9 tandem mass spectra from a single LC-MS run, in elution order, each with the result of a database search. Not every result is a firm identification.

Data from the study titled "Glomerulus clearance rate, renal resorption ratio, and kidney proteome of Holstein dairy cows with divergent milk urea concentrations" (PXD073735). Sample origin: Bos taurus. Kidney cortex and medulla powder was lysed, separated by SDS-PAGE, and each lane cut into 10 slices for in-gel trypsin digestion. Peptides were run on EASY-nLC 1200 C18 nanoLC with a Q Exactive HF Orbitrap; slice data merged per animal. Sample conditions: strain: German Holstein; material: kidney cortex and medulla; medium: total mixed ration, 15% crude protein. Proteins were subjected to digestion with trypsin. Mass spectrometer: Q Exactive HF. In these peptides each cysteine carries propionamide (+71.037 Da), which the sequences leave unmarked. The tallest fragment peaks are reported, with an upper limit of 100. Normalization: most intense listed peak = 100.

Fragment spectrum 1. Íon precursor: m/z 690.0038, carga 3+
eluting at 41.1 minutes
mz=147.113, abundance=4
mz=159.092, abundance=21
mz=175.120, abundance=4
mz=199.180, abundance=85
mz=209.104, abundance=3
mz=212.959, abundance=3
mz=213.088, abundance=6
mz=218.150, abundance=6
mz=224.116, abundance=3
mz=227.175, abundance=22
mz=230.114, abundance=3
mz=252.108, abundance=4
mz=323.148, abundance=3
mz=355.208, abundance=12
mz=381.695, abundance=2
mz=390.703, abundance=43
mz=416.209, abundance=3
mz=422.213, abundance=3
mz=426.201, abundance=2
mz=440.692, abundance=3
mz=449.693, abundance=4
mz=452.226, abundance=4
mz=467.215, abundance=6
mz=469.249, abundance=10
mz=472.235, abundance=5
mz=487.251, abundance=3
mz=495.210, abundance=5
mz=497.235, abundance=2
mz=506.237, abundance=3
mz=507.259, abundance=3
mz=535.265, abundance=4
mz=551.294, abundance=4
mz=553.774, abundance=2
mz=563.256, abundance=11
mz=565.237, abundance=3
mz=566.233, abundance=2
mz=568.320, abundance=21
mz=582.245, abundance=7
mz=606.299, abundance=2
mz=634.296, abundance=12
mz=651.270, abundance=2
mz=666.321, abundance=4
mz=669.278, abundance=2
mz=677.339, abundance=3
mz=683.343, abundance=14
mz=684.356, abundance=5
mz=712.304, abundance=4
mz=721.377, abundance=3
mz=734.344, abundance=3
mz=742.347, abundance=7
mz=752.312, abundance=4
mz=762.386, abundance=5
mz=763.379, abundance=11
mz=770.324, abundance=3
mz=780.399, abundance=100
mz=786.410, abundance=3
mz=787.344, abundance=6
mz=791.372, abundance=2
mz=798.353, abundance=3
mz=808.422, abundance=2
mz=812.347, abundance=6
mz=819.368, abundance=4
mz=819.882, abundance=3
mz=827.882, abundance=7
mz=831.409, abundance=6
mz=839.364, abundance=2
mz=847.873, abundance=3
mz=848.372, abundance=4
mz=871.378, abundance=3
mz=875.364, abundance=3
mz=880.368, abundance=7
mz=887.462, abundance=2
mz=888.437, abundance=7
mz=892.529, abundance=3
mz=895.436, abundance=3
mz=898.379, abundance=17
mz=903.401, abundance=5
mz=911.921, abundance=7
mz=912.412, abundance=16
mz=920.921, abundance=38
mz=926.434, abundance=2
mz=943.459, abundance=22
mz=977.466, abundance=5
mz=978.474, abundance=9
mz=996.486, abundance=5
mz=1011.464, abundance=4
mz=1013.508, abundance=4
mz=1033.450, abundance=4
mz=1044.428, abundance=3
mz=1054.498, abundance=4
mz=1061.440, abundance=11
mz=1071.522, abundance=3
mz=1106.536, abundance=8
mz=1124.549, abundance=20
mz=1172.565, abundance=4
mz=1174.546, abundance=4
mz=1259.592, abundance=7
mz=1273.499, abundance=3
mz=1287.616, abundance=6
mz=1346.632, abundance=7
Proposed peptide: WGNHSSTQYPDVNHAKVK
Match confidence: high, 85%
From protein: Malate dehydrogenase, cytoplasmic (MDH1, Q3T145); Order not fixed by the main ion series: W1-H4, P10-D11, V12-H14
Assignments:
immonium W: 159.092
b8: 898.379
b9: 1061.440
b5: 582.245
b8-H2O: 880.368
b16++: 911.921
a4: 467.215
b14++: 812.347
b4: 495.210
b16-NH3++: 903.401
b8++: 449.693
y1: 147.113
b7-H2O: 752.312
a9: 1033.450
b15++ 13C: 848.372
b7: 770.324
b9-NH3: 1044.428
b11: 1273.499
b15++: 847.873
b8-H2O++: 440.692
b15-NH3++: 839.364
b6: 669.278
b6-H2O: 651.270

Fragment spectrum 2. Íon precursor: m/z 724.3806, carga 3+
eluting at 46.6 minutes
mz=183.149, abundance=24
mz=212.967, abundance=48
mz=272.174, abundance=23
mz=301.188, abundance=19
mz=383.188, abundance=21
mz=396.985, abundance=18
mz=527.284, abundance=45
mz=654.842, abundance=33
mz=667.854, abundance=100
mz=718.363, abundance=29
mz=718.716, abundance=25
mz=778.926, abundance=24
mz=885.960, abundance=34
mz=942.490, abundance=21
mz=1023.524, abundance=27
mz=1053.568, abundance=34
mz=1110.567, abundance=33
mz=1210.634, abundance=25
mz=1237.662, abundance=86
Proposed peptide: QGTLSEFVVVSGNEVSHKPR picked at isotope +1
Match confidence: high, 90%
From protein: NAD(P)H oxidoreductase RTN4IP1, mitochondrial (RTN4IP1, Q0VC50); Order not fixed by the main ion series: Q1-T3, S5-V8, G12-K18, P19-R20
Assignments:
y16++: 885.960
y12++: 654.842
y10: 1110.567
precursor-NH3+++: 718.363
y9: 1023.524
y2: 272.174
y17++: 942.490
b4-NH3: 383.188

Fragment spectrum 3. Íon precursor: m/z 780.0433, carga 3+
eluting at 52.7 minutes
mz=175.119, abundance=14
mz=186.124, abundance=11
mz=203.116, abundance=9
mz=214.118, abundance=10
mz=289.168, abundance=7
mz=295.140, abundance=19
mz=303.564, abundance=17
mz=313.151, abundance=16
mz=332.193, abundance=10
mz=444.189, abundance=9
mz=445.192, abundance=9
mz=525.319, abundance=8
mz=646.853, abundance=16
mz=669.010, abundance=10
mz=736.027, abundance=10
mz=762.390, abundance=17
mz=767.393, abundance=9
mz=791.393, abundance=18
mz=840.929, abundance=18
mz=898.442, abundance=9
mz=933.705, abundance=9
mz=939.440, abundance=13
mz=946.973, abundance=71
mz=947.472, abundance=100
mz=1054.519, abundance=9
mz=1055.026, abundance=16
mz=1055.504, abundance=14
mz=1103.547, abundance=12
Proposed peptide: MPSQPDVSSDEDIQYRLVTR picked at isotope +2
Match confidence: high, 90%
Order not fixed by the main ion series: M1-P2, S3-Q4, S8-D10, E11-T19
Assignments:
y16++ 13C: 947.472
y16++: 946.973
internal PSQ-H2O: 295.140
y13++: 791.393
y14++: 840.929
y18++ 13C: 1055.026
y10++: 646.853
internal PSQ: 313.151
y1: 175.119
y18++: 1054.519
y15++: 898.442
b4: 444.189

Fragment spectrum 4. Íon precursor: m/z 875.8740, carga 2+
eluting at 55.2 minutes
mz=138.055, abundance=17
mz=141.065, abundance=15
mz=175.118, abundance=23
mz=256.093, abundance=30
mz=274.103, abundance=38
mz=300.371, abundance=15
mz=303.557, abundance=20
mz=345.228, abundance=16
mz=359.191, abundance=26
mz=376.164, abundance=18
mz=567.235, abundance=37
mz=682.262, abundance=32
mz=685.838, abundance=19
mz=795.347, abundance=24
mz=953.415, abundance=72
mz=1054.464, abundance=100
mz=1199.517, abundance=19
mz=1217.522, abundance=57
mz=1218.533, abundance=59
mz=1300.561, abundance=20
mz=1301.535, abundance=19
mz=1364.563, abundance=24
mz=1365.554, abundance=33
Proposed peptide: GTDIM[Oxidation]YTGTLDCW[Dioxidation]R
Match confidence: high, 90%
From protein: ADP/ATP translocase 2 (SLC25A5, Q8SQH5); Order not fixed by the main ion series: G1-D3, G8-T9, C12-W13
Assignments:
y8: 1054.464
y7: 953.415
y9 13C: 1218.533
y9: 1217.522
b3: 274.103
y3: 567.235
y10 13C: 1365.554
y4: 682.262
b3-H2O: 256.093
y10: 1364.563
y5: 795.347
y1: 175.118
y10-CH4SO: 1300.561
y9-H2O: 1199.517
y2-NH3: 376.164
b2-H2O: 141.065

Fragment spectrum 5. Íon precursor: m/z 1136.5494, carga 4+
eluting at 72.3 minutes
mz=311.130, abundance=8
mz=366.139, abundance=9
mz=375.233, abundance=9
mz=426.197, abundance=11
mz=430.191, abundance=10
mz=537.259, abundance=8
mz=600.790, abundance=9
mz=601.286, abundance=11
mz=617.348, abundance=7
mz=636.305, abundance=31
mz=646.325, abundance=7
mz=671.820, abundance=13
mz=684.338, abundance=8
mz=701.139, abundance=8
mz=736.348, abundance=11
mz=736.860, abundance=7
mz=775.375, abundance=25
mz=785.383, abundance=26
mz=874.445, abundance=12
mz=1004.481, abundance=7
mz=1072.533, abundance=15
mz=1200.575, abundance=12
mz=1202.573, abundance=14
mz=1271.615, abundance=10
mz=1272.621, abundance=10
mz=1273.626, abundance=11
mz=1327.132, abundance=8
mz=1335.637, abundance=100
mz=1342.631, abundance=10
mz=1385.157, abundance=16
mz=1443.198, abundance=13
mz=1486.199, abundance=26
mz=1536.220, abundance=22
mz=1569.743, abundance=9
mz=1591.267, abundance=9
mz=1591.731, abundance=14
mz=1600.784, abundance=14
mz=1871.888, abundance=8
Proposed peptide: FTFHLEPEAQAAQVSDVPATSQRPEQDTWAAQEQELESLR picked at isotope +3
Match confidence: high, 90%
From protein: Coiled-coil domain-containing protein 22 (CCDC22, Q1RMI8); Order not fixed by the main ion series: F1-L5, P7-Q10, Q13-V14, S15-D16, P18-W29, A30-E37, S38-R40
Assignments:
y23++: 1335.637
b11++: 636.305
b14++: 785.383
y26++: 1486.199
b6: 775.375
y24++: 1385.157
b12++: 671.820
b10: 1200.575
internal PEAQ: 426.197
y11: 1273.626
b11 13C: 1272.621
b12: 1342.631
internal QVSD: 430.191
b11: 1271.615
b10++: 600.790
y3: 375.233
b14: 1569.743
y28-NH3++: 1591.267
y23-NH3++: 1327.132
b5: 646.325

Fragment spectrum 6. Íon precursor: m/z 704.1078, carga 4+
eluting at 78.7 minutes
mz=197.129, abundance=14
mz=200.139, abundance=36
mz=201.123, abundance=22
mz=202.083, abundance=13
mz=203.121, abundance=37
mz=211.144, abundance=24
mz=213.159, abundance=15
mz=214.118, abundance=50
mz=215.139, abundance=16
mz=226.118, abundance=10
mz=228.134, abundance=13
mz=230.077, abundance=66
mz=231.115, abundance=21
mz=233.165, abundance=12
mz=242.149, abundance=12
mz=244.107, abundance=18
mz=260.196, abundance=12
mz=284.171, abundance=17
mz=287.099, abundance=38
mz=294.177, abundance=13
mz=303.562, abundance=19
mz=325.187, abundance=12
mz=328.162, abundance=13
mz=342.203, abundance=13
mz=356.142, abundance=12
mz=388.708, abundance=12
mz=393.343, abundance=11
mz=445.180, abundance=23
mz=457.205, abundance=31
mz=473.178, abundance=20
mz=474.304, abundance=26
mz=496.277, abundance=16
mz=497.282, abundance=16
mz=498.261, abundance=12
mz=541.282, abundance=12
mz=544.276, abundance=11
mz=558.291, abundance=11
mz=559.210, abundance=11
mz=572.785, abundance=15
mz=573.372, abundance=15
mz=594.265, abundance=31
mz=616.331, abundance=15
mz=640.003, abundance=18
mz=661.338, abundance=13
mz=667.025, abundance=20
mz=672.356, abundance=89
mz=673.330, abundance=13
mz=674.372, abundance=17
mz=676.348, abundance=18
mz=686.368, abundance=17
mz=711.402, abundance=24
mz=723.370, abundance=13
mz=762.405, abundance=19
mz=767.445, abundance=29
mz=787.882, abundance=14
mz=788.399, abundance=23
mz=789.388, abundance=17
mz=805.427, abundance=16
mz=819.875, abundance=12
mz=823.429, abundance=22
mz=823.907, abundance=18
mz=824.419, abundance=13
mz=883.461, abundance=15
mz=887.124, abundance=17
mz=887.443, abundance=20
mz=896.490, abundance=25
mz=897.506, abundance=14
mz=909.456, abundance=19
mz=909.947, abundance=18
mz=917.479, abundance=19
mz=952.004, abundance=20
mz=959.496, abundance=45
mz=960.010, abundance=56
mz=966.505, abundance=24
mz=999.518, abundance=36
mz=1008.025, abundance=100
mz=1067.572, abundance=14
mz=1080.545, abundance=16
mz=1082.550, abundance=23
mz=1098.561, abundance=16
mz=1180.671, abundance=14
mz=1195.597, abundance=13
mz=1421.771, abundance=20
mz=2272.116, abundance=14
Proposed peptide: NDGWVNLPPFDHPLIW[Oxidation]EGHVSLVR
Match confidence: low, 40%
Assignments:
y17++: 1008.025
y17+++: 672.356
b2: 230.077
y16++: 959.496
b3: 287.099
y17-NH3++: 999.518
internal PPFD: 457.205
internal PPFDH: 594.265
y7: 767.445
y4: 474.304
y8: 896.490
y12++: 711.402
a4: 445.180
y12: 1421.771
b4: 473.178
y16+++: 640.003
y9: 1098.561
y9-H2O: 1080.545
y5: 573.372
a2: 202.083
y9-NH3++: 541.282
internal NLP: 325.187
internal LIW[Oxidation]E: 558.291

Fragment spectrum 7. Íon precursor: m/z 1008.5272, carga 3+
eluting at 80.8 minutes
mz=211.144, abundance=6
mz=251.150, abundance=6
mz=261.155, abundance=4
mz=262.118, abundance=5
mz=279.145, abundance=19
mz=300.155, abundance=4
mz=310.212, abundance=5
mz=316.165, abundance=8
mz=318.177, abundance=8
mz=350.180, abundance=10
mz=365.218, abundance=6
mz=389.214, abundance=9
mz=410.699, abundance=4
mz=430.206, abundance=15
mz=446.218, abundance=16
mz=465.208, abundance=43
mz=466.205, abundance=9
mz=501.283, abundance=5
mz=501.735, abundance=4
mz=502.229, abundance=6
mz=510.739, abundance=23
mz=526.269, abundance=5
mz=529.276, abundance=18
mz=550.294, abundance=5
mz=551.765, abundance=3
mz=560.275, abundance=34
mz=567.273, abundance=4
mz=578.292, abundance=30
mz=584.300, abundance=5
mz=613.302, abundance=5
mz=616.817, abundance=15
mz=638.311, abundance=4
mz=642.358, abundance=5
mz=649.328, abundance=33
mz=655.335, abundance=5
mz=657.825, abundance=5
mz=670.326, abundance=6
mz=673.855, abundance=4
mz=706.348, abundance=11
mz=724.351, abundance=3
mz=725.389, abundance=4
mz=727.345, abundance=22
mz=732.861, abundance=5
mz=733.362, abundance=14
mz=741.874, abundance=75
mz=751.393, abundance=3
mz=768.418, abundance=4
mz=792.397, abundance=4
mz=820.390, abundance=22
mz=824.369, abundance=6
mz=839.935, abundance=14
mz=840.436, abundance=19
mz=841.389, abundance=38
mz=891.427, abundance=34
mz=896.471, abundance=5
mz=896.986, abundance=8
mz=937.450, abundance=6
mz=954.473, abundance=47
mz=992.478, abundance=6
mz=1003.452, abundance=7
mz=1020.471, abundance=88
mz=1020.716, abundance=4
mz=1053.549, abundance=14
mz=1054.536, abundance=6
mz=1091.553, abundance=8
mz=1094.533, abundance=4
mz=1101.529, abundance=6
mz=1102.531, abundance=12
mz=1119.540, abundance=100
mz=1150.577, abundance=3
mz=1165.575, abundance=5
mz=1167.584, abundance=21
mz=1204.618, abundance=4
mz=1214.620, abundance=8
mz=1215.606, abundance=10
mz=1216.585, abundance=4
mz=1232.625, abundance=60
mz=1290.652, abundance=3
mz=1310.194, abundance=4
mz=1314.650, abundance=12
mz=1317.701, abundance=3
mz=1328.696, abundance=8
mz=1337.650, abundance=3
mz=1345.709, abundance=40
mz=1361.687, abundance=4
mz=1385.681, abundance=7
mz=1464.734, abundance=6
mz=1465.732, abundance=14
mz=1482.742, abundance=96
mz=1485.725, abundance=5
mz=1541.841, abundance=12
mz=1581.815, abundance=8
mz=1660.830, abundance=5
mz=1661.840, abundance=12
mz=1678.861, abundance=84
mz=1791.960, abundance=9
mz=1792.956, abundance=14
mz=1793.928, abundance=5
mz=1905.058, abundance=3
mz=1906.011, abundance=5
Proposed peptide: [Formyl]-HIADLAGNAEVILPVPAFNVINGGSHAGNK
Match confidence: low, 45%
Assignments:
b11: 1119.540
y15: 1482.742
b10: 1020.471
y17: 1678.861
y15++: 741.874
b12: 1232.625
y10: 954.473
b4: 465.208
b13: 1345.709
y9: 841.389
b11++: 560.275
b9: 891.427
b6: 649.328
b5: 578.292
b10++: 510.739
y8: 727.345
b8: 820.390
y12: 1167.584
b2: 279.145
y17++ 13C: 840.436
internal PAFNV: 529.276
b9++: 446.218
internal PAFN: 430.206
b12++: 616.817
y17++: 839.935
y15-NH3++: 733.362
y11: 1053.549
y18 13C: 1792.956
y17-NH3: 1661.840
b15: 1541.841
y13: 1314.650
b7: 706.348
b3: 350.180
b12-NH3: 1215.606
y18: 1791.960
y4: 389.214
y3: 318.177
b12-H2O: 1214.620
b6-H2O++: 316.165
y16: 1581.815
b10-NH3: 1003.452
y14: 1385.681
y9-NH3: 824.369
internal PVPA: 365.218
a10: 992.478
b10-NH3++: 502.229
internal LP: 211.144
a2: 251.150
b11-H2O: 1101.529
y15-H2O: 1464.734
y10-NH3: 937.450
y7: 670.326
y18++: 896.471
internal FN: 262.118
internal LPV: 310.212
y13++: 657.825
y6: 613.302
internal PAFNVI: 642.358
y12++: 584.300
a5: 550.294
y5: 526.269
b10-H2O++: 501.735
a8: 792.397
internal IAD: 300.155
y2: 261.155
b8++: 410.699
b11-NH3++: 551.765

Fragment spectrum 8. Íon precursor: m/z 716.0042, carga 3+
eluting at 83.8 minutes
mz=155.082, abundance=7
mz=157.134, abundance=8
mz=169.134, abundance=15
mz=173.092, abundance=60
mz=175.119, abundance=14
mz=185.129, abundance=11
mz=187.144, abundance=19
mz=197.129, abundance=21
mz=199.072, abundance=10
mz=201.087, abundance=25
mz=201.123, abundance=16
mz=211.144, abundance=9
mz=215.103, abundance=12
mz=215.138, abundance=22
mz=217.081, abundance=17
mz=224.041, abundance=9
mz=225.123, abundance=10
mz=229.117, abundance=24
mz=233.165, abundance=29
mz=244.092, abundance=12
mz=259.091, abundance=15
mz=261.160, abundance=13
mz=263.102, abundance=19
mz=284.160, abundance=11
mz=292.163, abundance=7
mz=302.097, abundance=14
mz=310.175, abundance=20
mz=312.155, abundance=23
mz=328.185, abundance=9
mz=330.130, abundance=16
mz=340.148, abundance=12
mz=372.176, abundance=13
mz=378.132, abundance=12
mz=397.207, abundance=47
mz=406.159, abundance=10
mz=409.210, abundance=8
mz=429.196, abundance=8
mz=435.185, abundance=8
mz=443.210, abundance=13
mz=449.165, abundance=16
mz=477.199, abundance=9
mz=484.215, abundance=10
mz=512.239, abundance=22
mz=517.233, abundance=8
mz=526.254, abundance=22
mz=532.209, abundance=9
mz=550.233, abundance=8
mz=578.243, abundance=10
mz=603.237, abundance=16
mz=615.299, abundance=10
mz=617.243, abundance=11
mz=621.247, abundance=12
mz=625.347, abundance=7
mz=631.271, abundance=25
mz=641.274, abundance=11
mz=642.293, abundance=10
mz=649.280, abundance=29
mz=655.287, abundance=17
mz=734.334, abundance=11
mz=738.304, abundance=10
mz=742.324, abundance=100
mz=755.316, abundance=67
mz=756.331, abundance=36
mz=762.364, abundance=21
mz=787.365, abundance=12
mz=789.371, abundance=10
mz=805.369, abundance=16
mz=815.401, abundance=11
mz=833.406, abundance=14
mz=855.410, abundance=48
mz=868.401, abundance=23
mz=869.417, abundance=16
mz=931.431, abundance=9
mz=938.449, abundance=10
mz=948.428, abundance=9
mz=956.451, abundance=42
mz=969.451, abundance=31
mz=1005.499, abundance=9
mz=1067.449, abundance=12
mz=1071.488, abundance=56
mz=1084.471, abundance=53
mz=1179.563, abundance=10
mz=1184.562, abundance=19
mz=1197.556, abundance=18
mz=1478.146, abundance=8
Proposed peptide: TAFDE[Methyl]AIAELDTLSEESYK
Match confidence: high, 90%
From protein: 14-3-3 protein zeta/delta (YWHAZ, P63103); Order not fixed by the main ion series: T1-A2, F3-D4, Y18-K19
Assignments:
y6: 742.324
b2: 173.092
y9: 1071.488
y7: 855.410
y3: 397.207
y8: 956.451
b6: 649.280
b6-H2O: 631.271
y4: 526.254
b7: 762.364
y2: 310.175
y10: 1184.562
y5: 655.287
internal DE[Methyl]A: 330.130
b8: 833.406
internal DE[Methyl]AI: 443.210
b8-H2O: 815.401
internal FDE[Methyl]: 406.159
y8-H2O: 938.449
b5: 578.243
internal E[Methyl]AI: 328.185
internal AFDE[Methyl]: 477.199
internal AELD: 429.196
b4: 435.185
b2-H2O: 155.082
a3: 292.163

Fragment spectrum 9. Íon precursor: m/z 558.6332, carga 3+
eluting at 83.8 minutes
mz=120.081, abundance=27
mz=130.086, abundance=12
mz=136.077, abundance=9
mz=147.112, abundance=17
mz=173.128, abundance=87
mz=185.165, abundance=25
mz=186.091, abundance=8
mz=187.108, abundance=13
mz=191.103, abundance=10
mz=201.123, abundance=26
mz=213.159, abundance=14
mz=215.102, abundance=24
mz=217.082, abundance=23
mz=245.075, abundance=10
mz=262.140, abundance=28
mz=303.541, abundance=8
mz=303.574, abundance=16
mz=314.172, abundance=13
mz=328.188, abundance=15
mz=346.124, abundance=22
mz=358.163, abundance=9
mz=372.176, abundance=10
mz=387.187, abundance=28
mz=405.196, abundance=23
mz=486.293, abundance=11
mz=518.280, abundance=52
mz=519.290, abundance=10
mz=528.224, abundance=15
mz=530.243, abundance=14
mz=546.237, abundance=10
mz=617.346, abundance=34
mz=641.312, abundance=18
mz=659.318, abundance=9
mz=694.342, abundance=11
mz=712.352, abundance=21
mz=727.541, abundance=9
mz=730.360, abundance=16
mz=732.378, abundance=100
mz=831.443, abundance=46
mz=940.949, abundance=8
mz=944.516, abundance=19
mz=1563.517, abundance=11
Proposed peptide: SLTDELALVDVLE[Methyl]DK
Match confidence: high, 90%
Order not fixed by the main ion series: S1-L2, T3-E5
Assignments:
y6: 732.378
a2: 173.128
y4: 518.280
y7: 831.443
y5: 617.346
y3-H2O: 387.187
y2: 262.140
b2: 201.123
internal LV-CO: 185.165
internal VD: 215.102
y3: 405.196
internal TD: 217.082
internal TDE: 346.124
b7-H2O: 712.352
y8: 944.516
b6-H2O: 641.312
y1: 147.112
b7: 730.360
b5-H2O: 528.224
internal LVD: 328.188
internal LV: 213.159
internal VD-CO: 187.108
internal ELA: 314.172
y1-NH3: 130.086
internal DE: 245.075
b5: 546.237
internal LE[Methyl]D: 372.176
b6: 659.318